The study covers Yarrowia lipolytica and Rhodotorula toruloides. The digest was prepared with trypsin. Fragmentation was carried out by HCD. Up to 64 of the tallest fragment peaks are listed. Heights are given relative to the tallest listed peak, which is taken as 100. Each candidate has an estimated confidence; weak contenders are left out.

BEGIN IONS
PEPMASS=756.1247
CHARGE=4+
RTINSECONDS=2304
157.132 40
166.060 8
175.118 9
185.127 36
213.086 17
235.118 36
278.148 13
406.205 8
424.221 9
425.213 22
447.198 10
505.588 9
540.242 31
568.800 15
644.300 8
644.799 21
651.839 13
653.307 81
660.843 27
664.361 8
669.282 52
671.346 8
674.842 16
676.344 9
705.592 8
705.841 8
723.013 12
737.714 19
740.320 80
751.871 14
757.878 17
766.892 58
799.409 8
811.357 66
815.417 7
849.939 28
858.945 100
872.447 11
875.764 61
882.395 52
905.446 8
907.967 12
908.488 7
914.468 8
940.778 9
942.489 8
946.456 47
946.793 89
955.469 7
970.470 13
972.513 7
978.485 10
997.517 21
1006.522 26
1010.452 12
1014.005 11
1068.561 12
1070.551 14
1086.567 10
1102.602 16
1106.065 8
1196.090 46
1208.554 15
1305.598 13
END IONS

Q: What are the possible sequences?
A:
* LAPDPHPQTRPPPQPSPPTQAAAEDSYR (prob. 0.99)

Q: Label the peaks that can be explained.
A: 157.132 a2, 175.118 y1, 185.127 b2, 213.086 internal-PD, 235.118 internal-PH, 424.221 internal-PPTQ, 425.213 y3, 447.198 internal-PDPH, 540.242 y4, 644.300 y12-H2O++, 644.799 y12-NH3++, 653.307 y12++, 669.282 y5, 671.346 b19+++, 737.714 b21+++, 740.320 y6, 751.871 parent-NH3++++, 766.892 b14++, 811.357 y7, 849.939 b16-H2O++, 858.945 b16++, 875.764 y24+++, 882.395 y8, 946.456 y26+++, 946.793 y26+++ isotope, 997.517 b19-H2O++, 1006.522 b19++, 1010.452 y9, 1070.551 b20++, 1106.065 b21++, 1196.090 y22++, 1208.554 y11, 1305.598 y12

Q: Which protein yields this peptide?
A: Uncharacterized protein (FGENESH: predicted gene_5.391, A0A0K3CEL2, Rhodotorula toruloides), residues 204 to 231.

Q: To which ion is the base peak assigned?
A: The peak at m/z 858.945 is the ion b16++, which here means the first 16 residues (LAPDPHPQTRPPPQPS), charge 2+.

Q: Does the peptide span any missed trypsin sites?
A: None were missed.

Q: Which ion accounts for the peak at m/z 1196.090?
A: You are looking at y22++ at m/z 1196.090, which corresponds to the last 22 residues (PQTRPPPQPSPPTQAAAEDSYR), charge 2+.